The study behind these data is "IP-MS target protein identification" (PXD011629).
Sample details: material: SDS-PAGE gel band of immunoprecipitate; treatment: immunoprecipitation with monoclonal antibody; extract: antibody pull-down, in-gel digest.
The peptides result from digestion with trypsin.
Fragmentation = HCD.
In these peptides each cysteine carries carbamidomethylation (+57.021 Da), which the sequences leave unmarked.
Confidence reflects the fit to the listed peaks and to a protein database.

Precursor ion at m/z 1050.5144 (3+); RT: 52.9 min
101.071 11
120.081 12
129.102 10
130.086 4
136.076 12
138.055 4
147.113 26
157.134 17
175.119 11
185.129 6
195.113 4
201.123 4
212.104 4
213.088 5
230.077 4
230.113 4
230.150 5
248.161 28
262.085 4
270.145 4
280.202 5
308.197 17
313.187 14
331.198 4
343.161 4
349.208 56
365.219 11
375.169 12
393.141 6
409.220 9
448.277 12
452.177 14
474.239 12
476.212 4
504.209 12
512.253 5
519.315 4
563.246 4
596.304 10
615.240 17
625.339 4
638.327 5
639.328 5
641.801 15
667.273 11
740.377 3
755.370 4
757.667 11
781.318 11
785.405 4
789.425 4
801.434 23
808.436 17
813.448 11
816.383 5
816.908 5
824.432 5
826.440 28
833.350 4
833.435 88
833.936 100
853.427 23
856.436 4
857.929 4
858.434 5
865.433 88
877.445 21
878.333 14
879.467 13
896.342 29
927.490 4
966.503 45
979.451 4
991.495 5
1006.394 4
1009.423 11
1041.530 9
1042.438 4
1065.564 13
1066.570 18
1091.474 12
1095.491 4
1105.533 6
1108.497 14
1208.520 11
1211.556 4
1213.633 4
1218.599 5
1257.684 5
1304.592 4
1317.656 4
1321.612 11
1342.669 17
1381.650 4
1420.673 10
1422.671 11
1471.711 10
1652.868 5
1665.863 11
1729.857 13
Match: AIQPDAGYYNDLVPPIGM(ox)LNNPM(ox)NAVTTK
Certainty: 99%
Molecular formula: C138H217N35O45S2; Calculated monoisotopic mass: 3148.5209 Da; Precursor error: +0.1 ppm; Explained intensity: 57%; Backbone bonds with an ion: 18 of 28; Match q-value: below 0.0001; Taxon: Homo sapiens; Measured neutral mass: 3148.521 Da
Marked peaks:
147.11: y1+
248.16: y2+
349.21: y3+
448.28: y4+
519.32: y5+
877.45: y8+
991.50: y9+
1105.53: y10+
1422.67: y13+
816.91: y15++
1729.86: y16+
865.43: y16++
185.13: b2+
313.19: b3+
596.30: b6+
816.38: b8+
979.45: b9+
1208.52: b11+
1321.61: b12+
1420.67: b13+
129.10: y1-H2O+
130.09: y1-NH3+
230.15: y2-H2O+
331.20: y3-H2O+
813.45: y8-CH4SO+
927.49: y9-CH4SO+
1041.53: y10-CH4SO+
1665.86: y16-CH4SO+
833.44: y16-CH4SO++
856.44: y16-H2O++
1304.59: b12-NH3+
157.13: a2+
308.20: internal PPI
343.16: internal NDL
365.22: internal PPIG
375.17: internal M(ox)LN
393.14: internal YND
504.21: internal PDAGY
512.25: internal PPIGM(ox)
625.34: internal PPIGM(ox)L
667.27: internal PDAGYY
101.07: Q immonium
136.08: Y immonium
833.94: y16-CH4SO++ 13C